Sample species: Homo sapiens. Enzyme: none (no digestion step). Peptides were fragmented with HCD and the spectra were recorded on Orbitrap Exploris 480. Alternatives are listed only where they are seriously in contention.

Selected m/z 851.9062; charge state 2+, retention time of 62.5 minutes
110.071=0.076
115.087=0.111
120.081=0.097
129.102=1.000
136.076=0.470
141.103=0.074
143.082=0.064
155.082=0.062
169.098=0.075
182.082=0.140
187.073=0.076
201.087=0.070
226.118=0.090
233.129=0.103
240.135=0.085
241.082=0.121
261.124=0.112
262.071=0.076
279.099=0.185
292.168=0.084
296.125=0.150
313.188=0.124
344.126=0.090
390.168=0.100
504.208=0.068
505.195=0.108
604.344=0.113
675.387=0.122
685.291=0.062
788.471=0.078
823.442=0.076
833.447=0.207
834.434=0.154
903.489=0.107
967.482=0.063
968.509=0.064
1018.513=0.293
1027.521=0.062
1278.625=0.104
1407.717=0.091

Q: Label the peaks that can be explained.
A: imm. Y 136.076; b10 1018.513; y2-NH3 279.099; y2 296.125; y1 182.082; int GVGV 313.188; b7 675.387; b6 604.344; int DPYE 505.195; b9 903.489; b12 1278.625; int PYE 390.168; b2 292.168; b8 788.471; int PYEN 504.208; y5 685.291

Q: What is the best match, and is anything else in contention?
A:
1. YKGVGVALDDPYENY | secure

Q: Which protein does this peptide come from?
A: Calcium homeostasis endoplasmic reticulum protein (CHERP, Q8IWX8), residues 883 to 897.